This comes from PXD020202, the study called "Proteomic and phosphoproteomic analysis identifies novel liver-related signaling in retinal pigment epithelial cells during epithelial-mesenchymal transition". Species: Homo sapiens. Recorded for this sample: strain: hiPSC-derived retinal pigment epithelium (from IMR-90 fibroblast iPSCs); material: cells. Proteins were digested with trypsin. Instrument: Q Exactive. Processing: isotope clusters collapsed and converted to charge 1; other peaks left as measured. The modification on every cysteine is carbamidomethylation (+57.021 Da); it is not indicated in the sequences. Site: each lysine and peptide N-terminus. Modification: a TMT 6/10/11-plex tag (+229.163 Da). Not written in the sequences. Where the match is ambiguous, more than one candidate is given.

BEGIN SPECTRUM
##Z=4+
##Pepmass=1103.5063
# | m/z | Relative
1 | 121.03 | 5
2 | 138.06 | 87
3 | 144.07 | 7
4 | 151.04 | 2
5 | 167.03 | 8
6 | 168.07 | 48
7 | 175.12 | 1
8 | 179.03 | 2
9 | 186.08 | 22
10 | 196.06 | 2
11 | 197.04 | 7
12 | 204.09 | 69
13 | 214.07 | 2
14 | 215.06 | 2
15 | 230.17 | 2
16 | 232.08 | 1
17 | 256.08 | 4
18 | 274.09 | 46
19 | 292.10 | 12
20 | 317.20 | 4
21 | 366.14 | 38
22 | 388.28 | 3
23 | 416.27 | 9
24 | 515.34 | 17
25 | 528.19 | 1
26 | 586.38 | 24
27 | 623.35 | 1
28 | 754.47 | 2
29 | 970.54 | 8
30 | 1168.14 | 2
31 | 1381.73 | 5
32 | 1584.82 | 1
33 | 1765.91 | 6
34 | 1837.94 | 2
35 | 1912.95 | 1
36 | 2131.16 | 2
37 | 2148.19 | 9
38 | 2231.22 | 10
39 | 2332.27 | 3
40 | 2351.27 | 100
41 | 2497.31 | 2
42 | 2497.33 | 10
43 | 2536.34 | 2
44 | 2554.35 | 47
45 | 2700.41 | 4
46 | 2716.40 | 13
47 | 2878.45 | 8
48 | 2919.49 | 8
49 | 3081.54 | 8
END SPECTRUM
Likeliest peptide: SVVAPATDGGLN(HexNAc5Hex5Fuc1NeuAc1)LTSTFLR
Confidence in the match: probable
Mods: an N-glycan of composition HexNAc5Hex5Fuc1NeuAc1 on N12 | Formula: C179[13C]4H301N30[15N]O92 | Theoretical neutral mass: 4409.9932 Da | Mass error: +0.6 ppm | From protein: Prostaglandin-H2 D-isomerase (PTGDS, P41222) | Location: 67-85 | Precursor neutral mass: 4409.996 Da | Order taken from the database: P5-A6, T7-D8, G9-T14, S15-L18
Ion assignments:
mz,ion
2351.27,Y1
138.06,HexNAc fragment
204.09,HexNAc
168.07,HexNAc-2H2O
2554.35,Y2
274.09,NeuAc-H2O
366.14,HexHexNAc
586.38,b4
186.08,HexNAc-H2O
515.34,b3
2716.40,Y3
292.10,NeuAc
2497.33,Y1+Fuc
2148.19,Y0
416.27,b2
970.54,b8
2878.45,Y4
144.07,HexNAc fragment
2700.41,Y2+Fuc
317.20,b1
388.28,a2
230.17,cleaved tag
754.47,b6
528.19,Hex2HexNAc
623.35,y5
175.12,y1